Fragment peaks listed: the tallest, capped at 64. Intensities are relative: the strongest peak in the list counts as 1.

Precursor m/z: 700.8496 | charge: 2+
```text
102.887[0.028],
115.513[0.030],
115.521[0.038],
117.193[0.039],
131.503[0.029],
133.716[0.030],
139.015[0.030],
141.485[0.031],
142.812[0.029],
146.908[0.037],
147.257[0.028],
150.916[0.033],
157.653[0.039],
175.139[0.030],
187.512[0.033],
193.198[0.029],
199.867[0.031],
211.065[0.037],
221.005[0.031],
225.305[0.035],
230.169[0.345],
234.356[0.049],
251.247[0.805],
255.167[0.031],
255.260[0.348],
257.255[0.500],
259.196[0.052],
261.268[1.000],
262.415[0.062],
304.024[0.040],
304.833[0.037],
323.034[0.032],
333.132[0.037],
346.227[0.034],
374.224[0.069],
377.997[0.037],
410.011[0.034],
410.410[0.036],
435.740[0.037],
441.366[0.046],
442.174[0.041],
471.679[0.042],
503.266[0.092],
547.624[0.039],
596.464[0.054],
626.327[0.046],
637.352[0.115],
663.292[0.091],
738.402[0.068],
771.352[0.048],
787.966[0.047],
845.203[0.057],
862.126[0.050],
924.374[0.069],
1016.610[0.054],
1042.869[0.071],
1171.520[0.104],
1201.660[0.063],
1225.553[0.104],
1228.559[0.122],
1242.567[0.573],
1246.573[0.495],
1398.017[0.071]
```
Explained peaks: y3 +C(cam)TK(tmt) 637.35, y4 +T 738.40, b2 +(tmt)-GS 374.22, b3 +E 503.27, b4 +C(cam) 663.29, b6 +TC(cam) 924.37, a1 259.20, a2 346.23, whole tag 230.17
Interpretation: (tmt)-GSEC(cam)TC(cam)TK(tmt)
Est. probability: 90%
PTMs: a TMT 6/10/11-plex tag on the N-terminus, carbamidomethylation on C4, carbamidomethylation on C6 and a TMT 6/10/11-plex tag on K8 | Calculated monoisotopic mass: 1399.6841 Da | Precursor error: +0.4 ppm | Matched intensity: 14% | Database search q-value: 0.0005 | Observed mass: 1399.685 Da | Order not shown by the fragments: G1-S2, T7-K8

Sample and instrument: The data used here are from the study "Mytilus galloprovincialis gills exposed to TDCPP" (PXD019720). Sample source (organism): Mytilus galloprovincialis. The sample: run type: fraction series; material: gills; mixed conditions: control, solvent control (acetone) and TDCPP 10 µg/L at 7 and 28 days; extract: high pH reversed-phase peptide fraction; fraction: fraction 3. Proteolysis was carried out with trypsin. The data come from LTQ Orbitrap Elite.